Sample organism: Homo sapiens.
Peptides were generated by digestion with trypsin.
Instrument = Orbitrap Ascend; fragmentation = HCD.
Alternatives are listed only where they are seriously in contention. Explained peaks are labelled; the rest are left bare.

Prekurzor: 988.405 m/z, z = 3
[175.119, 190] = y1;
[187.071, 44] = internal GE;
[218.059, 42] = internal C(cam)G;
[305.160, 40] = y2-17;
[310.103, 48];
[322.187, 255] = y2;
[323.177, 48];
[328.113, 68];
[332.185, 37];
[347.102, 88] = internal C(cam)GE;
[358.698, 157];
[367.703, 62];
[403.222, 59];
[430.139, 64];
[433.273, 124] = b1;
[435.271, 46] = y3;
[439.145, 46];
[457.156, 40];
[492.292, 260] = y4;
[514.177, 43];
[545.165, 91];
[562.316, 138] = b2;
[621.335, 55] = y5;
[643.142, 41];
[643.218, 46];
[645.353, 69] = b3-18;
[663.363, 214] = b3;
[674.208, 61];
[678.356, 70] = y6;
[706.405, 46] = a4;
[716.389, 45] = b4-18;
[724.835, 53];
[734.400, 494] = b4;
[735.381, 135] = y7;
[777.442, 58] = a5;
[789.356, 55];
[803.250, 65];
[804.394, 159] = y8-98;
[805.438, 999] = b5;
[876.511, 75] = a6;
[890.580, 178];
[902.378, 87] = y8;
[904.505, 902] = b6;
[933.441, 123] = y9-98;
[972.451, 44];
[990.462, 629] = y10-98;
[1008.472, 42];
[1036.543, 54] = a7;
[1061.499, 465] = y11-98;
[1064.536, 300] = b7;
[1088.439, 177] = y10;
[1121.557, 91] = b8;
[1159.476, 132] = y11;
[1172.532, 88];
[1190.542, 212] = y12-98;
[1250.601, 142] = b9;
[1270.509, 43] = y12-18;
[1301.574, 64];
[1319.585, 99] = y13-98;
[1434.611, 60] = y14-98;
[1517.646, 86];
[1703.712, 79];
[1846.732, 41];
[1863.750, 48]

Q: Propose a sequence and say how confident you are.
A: (tmtpro)-QETAAVC(cam)GET(ph)DEEAGES(ph)GGEGIFR
Posterior probability: 99%
Other possibilities: nothing close